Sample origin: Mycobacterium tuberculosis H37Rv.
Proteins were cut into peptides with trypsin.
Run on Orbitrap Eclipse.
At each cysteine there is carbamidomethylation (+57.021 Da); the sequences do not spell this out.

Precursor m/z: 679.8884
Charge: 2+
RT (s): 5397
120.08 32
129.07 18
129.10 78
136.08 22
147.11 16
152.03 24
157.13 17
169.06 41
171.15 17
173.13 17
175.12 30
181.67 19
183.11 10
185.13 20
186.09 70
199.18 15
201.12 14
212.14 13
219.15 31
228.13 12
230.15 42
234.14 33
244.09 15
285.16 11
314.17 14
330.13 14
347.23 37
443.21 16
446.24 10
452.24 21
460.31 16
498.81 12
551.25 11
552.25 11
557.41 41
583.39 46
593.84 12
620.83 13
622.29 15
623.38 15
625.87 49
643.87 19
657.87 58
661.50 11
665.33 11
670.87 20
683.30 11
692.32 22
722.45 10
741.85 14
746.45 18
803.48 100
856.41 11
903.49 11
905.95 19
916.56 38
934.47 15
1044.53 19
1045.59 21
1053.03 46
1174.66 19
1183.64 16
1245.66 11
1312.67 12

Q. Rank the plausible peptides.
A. IAEEIGYPVLVR (prob. 99%)

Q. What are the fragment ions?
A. y7 (803.48) | y5 (583.39) | y8 (916.56) | y1 (175.12) | Y immonium (136.08) | y9 (1045.59) | b2 (185.13) | y10 (1174.66) | y6 (746.45) | a2 (157.13) | b4 (443.21) | b3 (314.17) | AEE internal (330.13)

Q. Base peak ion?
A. m/z 803.48, ion y7, the last 7 residues (GYPVLVR), charge 1+.

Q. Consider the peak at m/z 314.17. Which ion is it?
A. m/z 314.17 is identified as b3, representing the first 3 residues (IAE), charge 1+.

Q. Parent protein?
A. Carbamoyl phosphate synthase large chain (carB, P9WPK3), residues 718 to 729.